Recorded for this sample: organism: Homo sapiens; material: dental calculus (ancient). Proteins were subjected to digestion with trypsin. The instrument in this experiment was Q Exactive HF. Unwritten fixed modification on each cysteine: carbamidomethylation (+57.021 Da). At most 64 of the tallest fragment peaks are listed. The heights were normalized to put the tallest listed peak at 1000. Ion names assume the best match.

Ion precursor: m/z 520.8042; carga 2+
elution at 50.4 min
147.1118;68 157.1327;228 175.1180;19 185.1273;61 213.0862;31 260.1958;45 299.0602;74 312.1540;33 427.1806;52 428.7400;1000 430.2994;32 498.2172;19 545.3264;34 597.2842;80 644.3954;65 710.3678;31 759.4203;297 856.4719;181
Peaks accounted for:
428.7400  y8²⁺
759.4203  y7
157.1327  a2
856.4719  y8
597.2842  int. PDVDAV
147.1118  y1
644.3954  y6
185.1273  b2
427.1806  int. PDVD
260.1958  y2
545.3264  y5
312.1540  int. PDV
430.2994  y4
213.0862  int. PD
498.2172  int. PDVDA
Possible sequences:
1) ALPDVDAVLK: 0.99
Elemental formula: C47H81N11O15
Calculated mass: 1039.5914 Da
Error: +2.4 ppm
Matched intensity: 95%
Precursor neutral mass: 1039.594 Da